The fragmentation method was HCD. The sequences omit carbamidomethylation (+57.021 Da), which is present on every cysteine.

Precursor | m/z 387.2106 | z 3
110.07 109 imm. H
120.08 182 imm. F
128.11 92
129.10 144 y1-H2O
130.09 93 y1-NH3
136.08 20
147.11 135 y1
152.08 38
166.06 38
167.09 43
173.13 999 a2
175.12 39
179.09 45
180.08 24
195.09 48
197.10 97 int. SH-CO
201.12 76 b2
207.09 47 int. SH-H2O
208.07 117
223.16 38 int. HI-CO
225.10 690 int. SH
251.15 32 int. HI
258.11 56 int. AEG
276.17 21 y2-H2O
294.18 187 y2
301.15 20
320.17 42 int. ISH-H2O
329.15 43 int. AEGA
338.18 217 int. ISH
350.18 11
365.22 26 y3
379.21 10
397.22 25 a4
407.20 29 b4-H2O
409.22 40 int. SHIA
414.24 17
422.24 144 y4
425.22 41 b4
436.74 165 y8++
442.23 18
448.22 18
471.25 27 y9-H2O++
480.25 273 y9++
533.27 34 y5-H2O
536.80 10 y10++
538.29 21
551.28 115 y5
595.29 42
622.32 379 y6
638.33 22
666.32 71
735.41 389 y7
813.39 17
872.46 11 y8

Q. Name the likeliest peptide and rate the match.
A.
- SISHIAEGAFK [high]

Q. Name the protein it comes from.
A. Leucine-rich repeats and immunoglobulin-like domains protein 1 (LRIG1, Q96JA1), residues 342 to 352.